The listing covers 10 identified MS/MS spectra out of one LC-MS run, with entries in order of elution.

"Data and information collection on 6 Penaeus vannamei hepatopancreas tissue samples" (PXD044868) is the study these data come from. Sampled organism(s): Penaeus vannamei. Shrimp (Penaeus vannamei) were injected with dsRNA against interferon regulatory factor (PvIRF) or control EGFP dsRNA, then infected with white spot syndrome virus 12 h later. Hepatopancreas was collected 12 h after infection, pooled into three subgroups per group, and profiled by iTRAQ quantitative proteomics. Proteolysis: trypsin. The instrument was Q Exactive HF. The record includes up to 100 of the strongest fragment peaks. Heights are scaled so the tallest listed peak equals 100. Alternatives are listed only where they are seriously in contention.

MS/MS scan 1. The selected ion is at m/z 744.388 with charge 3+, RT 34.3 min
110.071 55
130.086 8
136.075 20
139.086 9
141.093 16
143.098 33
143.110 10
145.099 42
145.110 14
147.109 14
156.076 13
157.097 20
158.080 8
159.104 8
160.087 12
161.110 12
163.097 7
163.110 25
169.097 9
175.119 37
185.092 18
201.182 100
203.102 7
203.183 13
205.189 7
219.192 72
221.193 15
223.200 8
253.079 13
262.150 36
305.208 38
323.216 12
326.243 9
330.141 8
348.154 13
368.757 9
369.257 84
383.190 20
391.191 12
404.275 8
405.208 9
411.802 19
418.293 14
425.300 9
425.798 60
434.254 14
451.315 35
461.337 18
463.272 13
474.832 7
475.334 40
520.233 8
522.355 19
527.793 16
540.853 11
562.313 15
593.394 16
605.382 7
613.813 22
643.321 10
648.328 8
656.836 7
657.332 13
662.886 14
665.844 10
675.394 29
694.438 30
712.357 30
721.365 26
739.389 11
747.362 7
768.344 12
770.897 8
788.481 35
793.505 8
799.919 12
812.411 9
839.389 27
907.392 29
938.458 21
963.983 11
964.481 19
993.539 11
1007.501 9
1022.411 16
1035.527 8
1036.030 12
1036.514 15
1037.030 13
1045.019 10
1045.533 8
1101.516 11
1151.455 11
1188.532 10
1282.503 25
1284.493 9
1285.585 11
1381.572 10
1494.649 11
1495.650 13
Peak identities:
| m/z | ion |
|---|---|
| 175.119 | y1+ +R |
| 262.150 | y2+ +S |
| 391.191 | y3+ +E |
| 520.233 | y4+ +E |
| 747.362 | y6+ +NL |
| 907.392 | y7+ +C(cam) |
| 1022.411 | y8+ +D |
| 1151.455 | y9+ +E |
| 1282.503 | y10+ +M |
| 1381.572 | y11+ +V |
| 1494.649 | y12+ +L |
| 369.257 | b1++ +(itraq8)-K(itraq8) |
| 425.798 | b2++ +L |
| 475.334 | b3++ +V |
| 540.853 | b4++ +M |
| 605.382 | b5++ +E |
| 662.886 | b6++ +D |
| 799.919 | b8++ +C(cam)N |
| 305.208 | whole tag |
| 1495.650 | y12+ M+1 |
Match: (itraq8)-K(itraq8)LVMEDC(cam)NLEESR, 0.99
Cleavages seen: 12 of 12

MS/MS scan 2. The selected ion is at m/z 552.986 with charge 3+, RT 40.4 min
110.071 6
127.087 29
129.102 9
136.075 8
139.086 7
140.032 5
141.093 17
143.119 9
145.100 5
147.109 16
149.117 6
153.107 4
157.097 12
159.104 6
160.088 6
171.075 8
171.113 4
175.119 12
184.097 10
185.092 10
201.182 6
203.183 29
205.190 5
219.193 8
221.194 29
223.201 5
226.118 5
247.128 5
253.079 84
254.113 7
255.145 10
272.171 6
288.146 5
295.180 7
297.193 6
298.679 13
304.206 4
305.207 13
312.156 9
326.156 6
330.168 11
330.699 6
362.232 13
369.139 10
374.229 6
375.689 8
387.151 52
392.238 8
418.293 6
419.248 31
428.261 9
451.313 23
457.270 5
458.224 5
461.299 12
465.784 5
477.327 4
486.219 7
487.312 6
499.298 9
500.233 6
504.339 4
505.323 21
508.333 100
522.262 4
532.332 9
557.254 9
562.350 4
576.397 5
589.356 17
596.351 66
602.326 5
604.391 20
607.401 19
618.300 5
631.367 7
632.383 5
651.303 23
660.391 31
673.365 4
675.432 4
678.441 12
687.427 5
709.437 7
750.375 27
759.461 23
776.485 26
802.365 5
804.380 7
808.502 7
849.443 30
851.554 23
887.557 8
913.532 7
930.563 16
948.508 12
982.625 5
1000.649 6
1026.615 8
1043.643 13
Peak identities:
| m/z | ion |
|---|---|
| 175.119 | y1+ +R |
| 272.171 | y2+ +P |
| 428.261 | y4+ +GV |
| 499.298 | y5+ +A |
| 596.351 | y6+ +P |
| 298.679 | y6++ |
| 709.437 | y7+ +I |
| 808.502 | y8+ +V |
| 362.232 | b1+ +(itraq8)-G |
| 522.262 | b2+ +C(cam) |
| 651.303 | b3+ +E |
| 750.375 | b4+ +V |
| 849.443 | b5+ +V |
| 948.508 | b6+ +V |
| 255.145 | y2-NH3+ |
Match: (itraq8)-GC(cam)EVVVIPAGVPR, 0.99
Cleavages seen: 11 of 12

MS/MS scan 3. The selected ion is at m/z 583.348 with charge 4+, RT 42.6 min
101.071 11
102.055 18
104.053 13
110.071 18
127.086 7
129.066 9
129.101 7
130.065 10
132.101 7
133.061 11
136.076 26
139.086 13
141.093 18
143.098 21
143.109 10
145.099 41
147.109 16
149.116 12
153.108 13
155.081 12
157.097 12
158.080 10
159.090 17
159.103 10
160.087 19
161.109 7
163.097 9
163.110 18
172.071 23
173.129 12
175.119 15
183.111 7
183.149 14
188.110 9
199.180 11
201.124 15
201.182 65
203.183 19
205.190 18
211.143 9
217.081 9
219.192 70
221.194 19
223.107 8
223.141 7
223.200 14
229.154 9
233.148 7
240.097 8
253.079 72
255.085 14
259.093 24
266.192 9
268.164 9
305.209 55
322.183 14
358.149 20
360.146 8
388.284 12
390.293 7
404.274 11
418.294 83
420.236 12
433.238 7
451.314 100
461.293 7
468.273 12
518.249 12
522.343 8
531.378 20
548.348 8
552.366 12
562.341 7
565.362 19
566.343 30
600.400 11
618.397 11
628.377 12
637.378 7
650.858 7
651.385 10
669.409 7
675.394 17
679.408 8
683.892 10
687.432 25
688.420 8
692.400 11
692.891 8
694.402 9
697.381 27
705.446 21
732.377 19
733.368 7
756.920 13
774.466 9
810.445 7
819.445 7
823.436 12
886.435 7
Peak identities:
| m/z | ion |
|---|---|
| 451.314 | y1+ +K(itraq8) |
| 565.362 | y2+ +N |
| 694.402 | y3+ +E |
| 823.436 | y4+ +E |
| 628.377 | y5++ +K(itraq8) |
| 692.400 | y6++ +Q |
| 756.920 | y7++ +E |
| 418.294 | b1+ +(itraq8)-I |
| 531.378 | b2+ +I |
| 618.397 | b3+ +S |
| 705.446 | b4+ +S |
| 683.892 | y6-NH3++ |
| 600.400 | b3-H2O+ |
| 687.432 | b4-H2O+ |
| 390.293 | a1+ |
| 819.445 | int(EQK(itraq8)E) |
| 101.071 | imm Q |
| 102.055 | imm E |
| 305.209 | whole tag |
Match: (itraq8)-IISSIEQK(itraq8)EENK(itraq8), 0.99
Cleavages seen: 11 of 11

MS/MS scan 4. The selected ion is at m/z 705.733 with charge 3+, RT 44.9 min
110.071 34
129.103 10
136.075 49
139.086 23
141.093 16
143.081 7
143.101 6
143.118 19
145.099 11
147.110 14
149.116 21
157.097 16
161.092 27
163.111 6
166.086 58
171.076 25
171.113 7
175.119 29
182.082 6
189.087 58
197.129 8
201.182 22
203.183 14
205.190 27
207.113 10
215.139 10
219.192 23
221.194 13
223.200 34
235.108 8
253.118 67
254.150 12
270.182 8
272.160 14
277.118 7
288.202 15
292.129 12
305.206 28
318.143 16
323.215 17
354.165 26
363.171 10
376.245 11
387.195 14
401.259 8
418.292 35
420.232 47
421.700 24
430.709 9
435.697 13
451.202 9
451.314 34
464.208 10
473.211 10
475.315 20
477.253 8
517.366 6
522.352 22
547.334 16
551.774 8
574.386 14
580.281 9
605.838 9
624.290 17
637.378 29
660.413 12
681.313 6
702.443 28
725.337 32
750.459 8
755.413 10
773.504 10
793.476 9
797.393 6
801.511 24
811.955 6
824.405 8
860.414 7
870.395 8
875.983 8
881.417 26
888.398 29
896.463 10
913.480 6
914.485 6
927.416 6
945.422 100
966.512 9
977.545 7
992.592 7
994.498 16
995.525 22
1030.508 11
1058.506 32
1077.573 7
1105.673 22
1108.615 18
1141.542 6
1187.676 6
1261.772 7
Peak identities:
| m/z | ion |
|---|---|
| 451.314 | y1+ +K(itraq8) |
| 522.352 | y2+ +A |
| 637.378 | y3+ +D |
| 793.476 | y5+ +GV |
| 376.245 | b1+ +(itraq8)-A |
| 475.315 | b2+ +V |
| 574.386 | b3+ +V |
| 702.443 | b4+ +Q |
| 801.511 | b5+ +V |
Match: (itraq8)-AVVQVFEGTSGVDAK(itraq8), 0.90
Cleavages seen: 9 of 14

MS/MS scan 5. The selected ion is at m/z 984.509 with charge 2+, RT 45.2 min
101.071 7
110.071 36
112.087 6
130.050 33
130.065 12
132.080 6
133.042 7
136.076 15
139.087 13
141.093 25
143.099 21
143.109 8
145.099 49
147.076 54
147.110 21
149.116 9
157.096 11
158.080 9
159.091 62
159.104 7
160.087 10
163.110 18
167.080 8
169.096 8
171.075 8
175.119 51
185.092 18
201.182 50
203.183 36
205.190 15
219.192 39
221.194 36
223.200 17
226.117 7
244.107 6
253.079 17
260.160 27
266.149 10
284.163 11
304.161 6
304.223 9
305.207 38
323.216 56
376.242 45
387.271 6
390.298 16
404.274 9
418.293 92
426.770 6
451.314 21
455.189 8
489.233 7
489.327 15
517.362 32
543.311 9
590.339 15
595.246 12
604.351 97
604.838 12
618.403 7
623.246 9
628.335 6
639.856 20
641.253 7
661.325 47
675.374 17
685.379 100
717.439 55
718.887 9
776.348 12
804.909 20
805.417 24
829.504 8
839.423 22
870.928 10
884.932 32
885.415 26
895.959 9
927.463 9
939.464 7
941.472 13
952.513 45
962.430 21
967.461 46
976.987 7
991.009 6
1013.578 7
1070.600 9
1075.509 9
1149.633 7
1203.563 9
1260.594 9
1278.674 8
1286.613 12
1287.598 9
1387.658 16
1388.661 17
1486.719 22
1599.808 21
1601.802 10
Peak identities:
| m/z | ion |
|---|---|
| 175.119 | y1+ +R |
| 304.161 | y2+ +E |
| 489.233 | y4+ +GQ |
| 661.325 | y6+ +TA |
| 776.348 | y7+ +D |
| 962.430 | y8+ +W |
| 1075.509 | y9+ +I |
| 1203.563 | y10+ +Q |
| 418.293 | b1+ +(itraq8)-L |
| 517.362 | b2+ +V |
| 618.403 | b3+ +T |
| 1387.658 | y12-CH4SO+ |
| 1486.719 | y13-CH4SO+ |
| 829.504 | b5-CH4SO+ |
| 390.298 | a1+ |
| 101.071 | imm Q |
| 112.087 | imm R-NH3 |
| 159.091 | imm W |
| 1388.661 | y12-CH4SO+ M+1 |
Match: (itraq8)-LVTM(ox)QIWDTAGQER, 0.99
Cleavages seen: 11 of 13

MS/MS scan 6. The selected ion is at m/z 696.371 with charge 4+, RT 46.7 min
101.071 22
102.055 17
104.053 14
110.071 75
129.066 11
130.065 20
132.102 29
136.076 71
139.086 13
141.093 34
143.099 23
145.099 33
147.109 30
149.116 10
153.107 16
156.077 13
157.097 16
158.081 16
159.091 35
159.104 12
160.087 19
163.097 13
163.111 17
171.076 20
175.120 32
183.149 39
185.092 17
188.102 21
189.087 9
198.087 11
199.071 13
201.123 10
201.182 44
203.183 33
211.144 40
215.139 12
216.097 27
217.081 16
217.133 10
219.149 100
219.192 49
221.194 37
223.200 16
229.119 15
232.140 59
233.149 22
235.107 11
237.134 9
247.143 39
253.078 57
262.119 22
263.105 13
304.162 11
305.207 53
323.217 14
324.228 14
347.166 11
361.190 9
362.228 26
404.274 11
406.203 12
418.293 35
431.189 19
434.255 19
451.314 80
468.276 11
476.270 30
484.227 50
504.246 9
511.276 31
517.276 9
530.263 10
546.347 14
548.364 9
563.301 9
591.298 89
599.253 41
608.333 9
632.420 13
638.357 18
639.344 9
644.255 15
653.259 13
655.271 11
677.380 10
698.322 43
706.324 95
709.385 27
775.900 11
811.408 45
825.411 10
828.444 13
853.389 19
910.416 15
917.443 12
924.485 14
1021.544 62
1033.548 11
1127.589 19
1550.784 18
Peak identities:
| m/z | ion |
|---|---|
| 175.120 | y1+ +R |
| 304.162 | y2+ +E |
| 504.246 | y4+ +AE |
| 917.443 | y7+ +WQV |
| 1127.589 | y9+ +PI |
| 434.255 | b1+ +(itraq8)-E |
| 638.357 | b3+ +FG |
| 709.385 | b4+ +A |
| 828.444 | b10++ |
| 101.071 | imm Q |
| 102.055 | imm E |
| 159.091 | imm W |
Match: (itraq8)-EFGAIDGDNK(itraq8)PIWQVAEER, 0.90
Cleavages seen: 8 of 18

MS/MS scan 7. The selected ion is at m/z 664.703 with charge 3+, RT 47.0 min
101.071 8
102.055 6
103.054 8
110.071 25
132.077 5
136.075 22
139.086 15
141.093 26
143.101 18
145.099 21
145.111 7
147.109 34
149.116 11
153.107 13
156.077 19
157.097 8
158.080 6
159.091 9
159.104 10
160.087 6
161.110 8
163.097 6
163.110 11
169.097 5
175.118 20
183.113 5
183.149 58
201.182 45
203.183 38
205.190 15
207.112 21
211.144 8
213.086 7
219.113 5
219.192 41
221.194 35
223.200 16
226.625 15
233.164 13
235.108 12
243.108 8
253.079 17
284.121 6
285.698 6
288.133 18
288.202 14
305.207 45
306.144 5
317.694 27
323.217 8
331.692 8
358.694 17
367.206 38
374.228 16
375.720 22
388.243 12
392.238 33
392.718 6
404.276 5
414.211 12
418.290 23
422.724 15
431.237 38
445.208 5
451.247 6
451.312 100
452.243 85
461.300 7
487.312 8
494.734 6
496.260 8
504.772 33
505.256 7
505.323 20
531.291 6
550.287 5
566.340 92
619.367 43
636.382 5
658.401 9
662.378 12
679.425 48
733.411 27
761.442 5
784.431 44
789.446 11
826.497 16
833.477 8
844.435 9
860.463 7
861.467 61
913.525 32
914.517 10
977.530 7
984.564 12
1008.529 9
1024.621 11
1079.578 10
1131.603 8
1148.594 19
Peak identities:
| m/z | ion |
|---|---|
| 451.312 | y1+ +K(itraq8) |
| 566.340 | y2+ +D |
| 679.425 | y3+ +I |
| 826.497 | y4+ +F |
| 913.525 | y5+ +S |
| 984.564 | y6+ +A |
| 392.238 | b1+ +(itraq8)-S |
| 505.323 | b2+ +L |
| 619.367 | b3+ +N |
| 733.411 | b4+ +N |
| 861.467 | b5+ +Q |
| 1008.529 | b6+ +F |
| 1079.578 | b7+ +A |
| 487.312 | b2-H2O+ |
| 844.435 | b5-NH3+ |
| 1148.594 | b8-H2O+ |
| 833.477 | a5+ |
| 288.133 | int(FAS-H2O) |
| 306.144 | int(FAS) |
| 101.071 | imm Q |
Match: (itraq8)-SLNNQFASFIDK(itraq8), 0.99
Cleavages seen: 11 of 11

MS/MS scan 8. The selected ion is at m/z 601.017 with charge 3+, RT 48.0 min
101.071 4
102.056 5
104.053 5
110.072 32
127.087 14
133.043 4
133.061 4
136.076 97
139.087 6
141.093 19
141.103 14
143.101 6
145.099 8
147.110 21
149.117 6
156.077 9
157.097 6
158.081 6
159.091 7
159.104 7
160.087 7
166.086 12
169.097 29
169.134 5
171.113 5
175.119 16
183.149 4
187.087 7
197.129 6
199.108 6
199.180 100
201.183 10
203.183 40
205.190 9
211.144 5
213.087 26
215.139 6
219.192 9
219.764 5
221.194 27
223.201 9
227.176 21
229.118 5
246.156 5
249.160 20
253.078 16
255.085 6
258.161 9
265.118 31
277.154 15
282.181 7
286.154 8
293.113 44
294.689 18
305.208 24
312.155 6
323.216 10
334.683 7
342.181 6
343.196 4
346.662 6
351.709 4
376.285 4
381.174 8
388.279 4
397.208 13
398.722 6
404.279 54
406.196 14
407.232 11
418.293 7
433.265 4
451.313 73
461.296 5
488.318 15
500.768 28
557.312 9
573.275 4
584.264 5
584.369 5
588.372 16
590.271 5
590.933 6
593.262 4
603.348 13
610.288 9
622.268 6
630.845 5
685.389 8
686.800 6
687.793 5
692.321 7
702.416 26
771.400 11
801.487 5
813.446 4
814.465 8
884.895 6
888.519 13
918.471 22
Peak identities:
| m/z | ion |
|---|---|
| 175.119 | y1+ +R |
| 488.318 | y4+ +LTV |
| 603.348 | y5+ +D |
| 702.416 | y6+ +V |
| 351.709 | y6++ |
| 801.487 | y7+ +V |
| 888.519 | y8+ +S |
| 404.279 | b1+ +(itraq8)-V |
| 814.465 | b5+ |
| 685.389 | y6-NH3+ |
| 343.196 | y6-NH3++ |
| 584.369 | b3-H2O+ |
| 376.285 | a1+ |
Match: (itraq8)-VPTPDVSVVDLTVR, 0.90
Cleavages seen: 8 of 13

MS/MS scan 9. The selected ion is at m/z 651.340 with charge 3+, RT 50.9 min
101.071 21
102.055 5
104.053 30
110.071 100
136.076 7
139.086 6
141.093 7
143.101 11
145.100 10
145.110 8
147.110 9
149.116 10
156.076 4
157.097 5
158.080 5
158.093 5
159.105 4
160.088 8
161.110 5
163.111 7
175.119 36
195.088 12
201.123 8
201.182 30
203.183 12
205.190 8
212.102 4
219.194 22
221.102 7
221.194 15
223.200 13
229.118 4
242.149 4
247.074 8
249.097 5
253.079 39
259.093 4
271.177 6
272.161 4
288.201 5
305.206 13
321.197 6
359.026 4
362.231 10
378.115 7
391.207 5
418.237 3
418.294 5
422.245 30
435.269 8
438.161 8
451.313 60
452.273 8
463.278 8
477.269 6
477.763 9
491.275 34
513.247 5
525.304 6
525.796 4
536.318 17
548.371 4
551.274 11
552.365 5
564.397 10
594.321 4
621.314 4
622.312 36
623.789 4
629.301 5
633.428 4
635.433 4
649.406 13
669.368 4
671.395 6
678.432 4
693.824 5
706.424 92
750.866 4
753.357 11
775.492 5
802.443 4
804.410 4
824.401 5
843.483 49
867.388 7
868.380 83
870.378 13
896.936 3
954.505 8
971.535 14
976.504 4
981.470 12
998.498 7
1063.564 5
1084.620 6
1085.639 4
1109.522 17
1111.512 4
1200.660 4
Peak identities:
| m/z | ion |
|---|---|
| 175.119 | y1+ +R |
| 288.201 | y2+ +L |
| 435.269 | y3+ +F |
| 536.318 | y4+ +T |
| 649.406 | y5+ +L |
| 706.424 | y6+ +G |
| 843.483 | y7+ +H |
| 422.245 | y7++ |
| 971.535 | y8+ +Q |
| 1084.620 | y9+ +L |
| 362.231 | b1+ +(itraq8)-G |
| 491.275 | b2+ +E |
| 622.312 | b3+ +M |
| 753.357 | b4+ +M |
| 868.380 | b5+ +D |
| 981.470 | b6+ +L |
| 1109.522 | b7+ +Q |
| 623.789 | b8++ +H |
| 158.093 | y1-NH3+ |
| 271.177 | y2-NH3+ |
| 418.237 | y3-NH3+ |
| 954.505 | y8-NH3+ |
| 477.269 | y8-H2O++ |
| 477.763 | y8-NH3++ |
| 750.866 | b11-NH3++ |
| 824.401 | b12-NH3++ |
| 463.278 | a2+ |
| 594.321 | a3+ |
| 976.504 | p++ |
| 195.088 | int(HG) |
| 201.123 | int(DL-CO) |
| 229.118 | int(DL) |
| 242.149 | int(LQ) |
| 247.074 | int(MD) |
| 272.161 | int(GLT) |
| 378.115 | int(MMD) |
| 101.071 | imm Q |
| 102.055 | imm E |
| 104.053 | imm M |
| 110.071 | imm H |
Match: (itraq8)-GEMMDLQHGLTFLR, 0.99
Cleavages seen: 13 of 13

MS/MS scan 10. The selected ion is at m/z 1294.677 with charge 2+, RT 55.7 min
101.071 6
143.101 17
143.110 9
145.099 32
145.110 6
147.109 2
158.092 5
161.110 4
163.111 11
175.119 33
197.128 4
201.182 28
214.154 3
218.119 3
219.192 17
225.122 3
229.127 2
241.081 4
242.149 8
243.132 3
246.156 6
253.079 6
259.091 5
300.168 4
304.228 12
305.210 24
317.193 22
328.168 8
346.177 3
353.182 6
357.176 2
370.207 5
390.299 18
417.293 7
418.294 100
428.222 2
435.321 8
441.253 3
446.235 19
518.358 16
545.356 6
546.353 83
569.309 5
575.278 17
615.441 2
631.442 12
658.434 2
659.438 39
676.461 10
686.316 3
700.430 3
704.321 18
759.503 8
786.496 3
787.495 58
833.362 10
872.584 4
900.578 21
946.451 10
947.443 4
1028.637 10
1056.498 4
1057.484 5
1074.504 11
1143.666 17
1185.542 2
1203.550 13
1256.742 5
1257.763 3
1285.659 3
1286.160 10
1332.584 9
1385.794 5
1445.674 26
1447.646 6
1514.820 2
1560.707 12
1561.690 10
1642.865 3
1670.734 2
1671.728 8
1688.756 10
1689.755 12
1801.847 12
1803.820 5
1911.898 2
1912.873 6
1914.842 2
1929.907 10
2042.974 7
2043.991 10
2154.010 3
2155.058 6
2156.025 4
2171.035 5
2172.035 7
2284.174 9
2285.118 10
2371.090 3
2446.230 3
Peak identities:
| m/z | ion |
|---|---|
| 175.119 | y1+ +R |
| 246.156 | y2+ +A |
| 317.193 | y3+ +A |
| 446.235 | y4+ +E |
| 575.278 | y5+ +E |
| 704.321 | y6+ +E |
| 833.362 | y7+ +E |
| 946.451 | y8+ +L |
| 1074.504 | y9+ +Q |
| 1203.550 | y10+ +E |
| 1332.584 | y11+ +E |
| 1445.674 | y12+ +L |
| 1560.707 | y13+ +D |
| 1688.756 | y14+ +Q |
| 1801.847 | y15+ +I |
| 1929.907 | y16+ +Q |
| 2042.974 | y17+ +L |
| 2171.035 | y18+ +Q |
| 418.294 | b1+ +(itraq8)-L |
| 546.353 | b2+ +Q |
| 659.438 | b3+ +L |
| 787.495 | b4+ +Q |
| 900.578 | b5+ +I |
| 1028.637 | b6+ +Q |
| 1143.666 | b7+ +D |
| 1256.742 | b8+ +L |
| 1385.794 | b9+ +E |
| 1514.820 | b10+ +E |
| 158.092 | y1-NH3+ |
| 229.127 | y2-NH3+ |
| 300.168 | y3-NH3+ |
| 428.222 | y4-H2O+ |
| 686.316 | y6-H2O+ |
| 1056.498 | y9-H2O+ |
| 1057.484 | y9-NH3+ |
| 1185.542 | y10-H2O+ |
| 1670.734 | y14-H2O+ |
| 1671.728 | y14-NH3+ |
| 1911.898 | y16-H2O+ |
| 1912.873 | y16-NH3+ |
| 2154.010 | y18-NH3+ |
| 390.299 | a1+ |
| 518.358 | a2+ |
| 631.442 | a3+ |
| 759.503 | a4+ |
| 872.584 | a5+ |
| 1285.659 | p-H2O++ |
| 1286.160 | p-NH3++ |
| 214.154 | int(QL-CO) |
| 225.122 | int(LE-H2O) |
| 241.081 | int(EE-H2O) |
| 242.149 | int(QL) |
| 243.132 | int(LE) |
| 259.091 | int(EE) |
| 357.176 | int(IQD) |
| 370.207 | int(QLQ) |
| 101.071 | imm Q |
| 305.210 | whole tag |
| 1689.755 | y14+ M+1 |
| 2043.991 | y17+ M+1 |
| 2172.035 | y18+ M+1 |
Match: (itraq8)-LQLQIQDLEEQLEEEEAAR, 0.99
Cleavages seen: 18 of 18